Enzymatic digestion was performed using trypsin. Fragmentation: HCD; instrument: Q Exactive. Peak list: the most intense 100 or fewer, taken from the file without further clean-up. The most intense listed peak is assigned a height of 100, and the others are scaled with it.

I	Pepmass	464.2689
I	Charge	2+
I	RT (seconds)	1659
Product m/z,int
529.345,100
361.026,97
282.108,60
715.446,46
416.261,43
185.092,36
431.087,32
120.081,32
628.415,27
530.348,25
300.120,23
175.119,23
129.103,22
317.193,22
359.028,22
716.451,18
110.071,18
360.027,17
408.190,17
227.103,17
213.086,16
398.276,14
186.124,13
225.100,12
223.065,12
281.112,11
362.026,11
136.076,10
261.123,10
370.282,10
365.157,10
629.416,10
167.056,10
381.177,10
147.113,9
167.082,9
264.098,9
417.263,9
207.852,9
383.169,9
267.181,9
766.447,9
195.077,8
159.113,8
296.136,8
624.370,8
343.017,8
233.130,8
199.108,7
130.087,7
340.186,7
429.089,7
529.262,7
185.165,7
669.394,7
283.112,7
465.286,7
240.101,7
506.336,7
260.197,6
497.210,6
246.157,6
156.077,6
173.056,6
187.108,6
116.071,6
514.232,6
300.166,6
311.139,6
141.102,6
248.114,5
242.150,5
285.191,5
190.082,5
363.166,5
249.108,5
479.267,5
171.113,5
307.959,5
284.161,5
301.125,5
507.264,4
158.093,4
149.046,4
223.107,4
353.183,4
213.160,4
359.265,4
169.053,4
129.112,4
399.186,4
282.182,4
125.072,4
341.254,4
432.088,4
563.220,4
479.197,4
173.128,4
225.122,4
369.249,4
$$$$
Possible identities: {"DPSVLVAAR": "99%"}
Modified residues: none
Elemental formula: C40H70N12O13
Precursor error: +5.1 ppm
Explained intensity: 42%
Cleavages seen: 7 of 8
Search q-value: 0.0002
Residues whose order the peaks leave open: D1-P2
Fragment annotation: y1 (175.119), y2 (246.157), y3 (317.193), y4 (416.261), y5 (529.345), y6 (628.415), y7 (715.446), b2 (213.086), b3 (300.120), b4 (399.186), y1-NH3 (158.093), y3-NH3 (300.166), b2-H2O (195.077), b3-H2O (282.108), b4-H2O (381.177), a2 (185.092), int(VAA) (242.150), int(PSV) (284.161), R immonium (129.112), b3-H2O isotope (283.112), b3 isotope (301.125), y4 isotope (417.263), y5 isotope (530.348), y6 isotope (629.416), y7 isotope (716.451)